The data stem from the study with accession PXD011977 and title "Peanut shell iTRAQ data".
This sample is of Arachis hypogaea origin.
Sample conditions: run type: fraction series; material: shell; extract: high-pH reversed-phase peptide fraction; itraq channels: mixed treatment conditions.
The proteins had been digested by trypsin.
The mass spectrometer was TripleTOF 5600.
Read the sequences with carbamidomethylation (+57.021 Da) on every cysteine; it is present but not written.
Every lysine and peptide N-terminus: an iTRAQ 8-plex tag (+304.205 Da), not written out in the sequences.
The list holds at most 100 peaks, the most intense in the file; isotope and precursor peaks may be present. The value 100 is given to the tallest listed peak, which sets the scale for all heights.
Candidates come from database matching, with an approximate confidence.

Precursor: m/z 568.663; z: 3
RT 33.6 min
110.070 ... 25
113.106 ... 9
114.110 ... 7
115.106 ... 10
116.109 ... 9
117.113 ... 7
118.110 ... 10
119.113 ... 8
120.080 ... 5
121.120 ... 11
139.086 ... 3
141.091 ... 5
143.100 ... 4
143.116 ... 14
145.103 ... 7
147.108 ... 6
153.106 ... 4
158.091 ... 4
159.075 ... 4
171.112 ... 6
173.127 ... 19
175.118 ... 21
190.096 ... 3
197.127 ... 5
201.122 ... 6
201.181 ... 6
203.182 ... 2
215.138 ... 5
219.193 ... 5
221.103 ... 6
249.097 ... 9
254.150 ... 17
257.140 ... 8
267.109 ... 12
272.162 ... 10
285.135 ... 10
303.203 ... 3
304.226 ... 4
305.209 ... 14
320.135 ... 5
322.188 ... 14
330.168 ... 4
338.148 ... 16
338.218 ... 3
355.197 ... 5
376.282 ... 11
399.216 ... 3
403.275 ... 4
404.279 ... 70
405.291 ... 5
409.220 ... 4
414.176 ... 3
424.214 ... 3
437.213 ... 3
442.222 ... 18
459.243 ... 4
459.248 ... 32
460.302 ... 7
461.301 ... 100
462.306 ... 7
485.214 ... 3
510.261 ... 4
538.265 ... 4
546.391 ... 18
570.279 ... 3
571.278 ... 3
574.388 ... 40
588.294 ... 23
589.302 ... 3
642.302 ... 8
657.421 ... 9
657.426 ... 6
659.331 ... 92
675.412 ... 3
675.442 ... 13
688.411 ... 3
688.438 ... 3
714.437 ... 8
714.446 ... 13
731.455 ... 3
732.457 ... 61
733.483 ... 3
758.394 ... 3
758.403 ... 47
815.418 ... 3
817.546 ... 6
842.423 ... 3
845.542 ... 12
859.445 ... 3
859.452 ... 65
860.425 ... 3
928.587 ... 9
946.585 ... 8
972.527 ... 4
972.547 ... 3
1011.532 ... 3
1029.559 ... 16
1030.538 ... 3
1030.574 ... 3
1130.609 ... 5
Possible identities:
1. VGLTGLTVAEHFR 0.99
Formula: C70[13C]7H126N21[15N]O21 | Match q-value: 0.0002
Peak annotations: 175.118 = y1 +R, 322.188 = y2 +F, 459.248 = y3 +H, 588.294 = y4 +E, 659.331 = y5 +A, 330.168 = y5^2, 758.394 = y6 +V, 859.445 = y7 +T, 972.527 = y8 +L, 1029.559 = y9 +G, 1130.609 = y10 +T, 404.279 = b1 +V, 461.301 = b2 +G, 574.388 = b3 +L, 675.442 = b4 +T, 732.457 = b5 +G, 845.542 = b6 +L, 946.585 = b7 +T, 158.091 = y1-NH3, 442.222 = y3-NH3, 570.279 = y4-H2O, 642.302 = y5-NH3, 842.423 = y7-NH3, 1011.532 = y9-H2O, 657.426 = b4-H2O, 714.446 = b5-H2O, 928.587 = b7-H2O, 376.282 = a1, 546.391 = a3, 817.546 = a6, 171.112 = GL internal, 173.127 = TV-CO internal, 197.127 = LT-H2O internal, 201.122 = TV internal, 215.138 = LT internal, 249.097 = EH-H2O internal, 254.150 = GLT-H2O internal, 257.140 = HF-CO internal, 267.109 = EH internal, 272.162 = GLT internal, 285.135 = HF internal, 320.135 = AEH-H2O internal, 338.148 = AEH internal, 414.176 = EHF internal, 437.213 = VAEH internal, 485.214 = AEHF internal, 110.070 = imm(H), 113.106 = tag reporter, 114.110 = tag reporter, 115.106 = tag reporter, 116.109 = tag reporter, 117.113 = tag reporter, 118.110 = tag reporter, 119.113 = tag reporter, 121.120 = tag reporter, 462.306 = b2 M+1, 589.302 = y4 M+1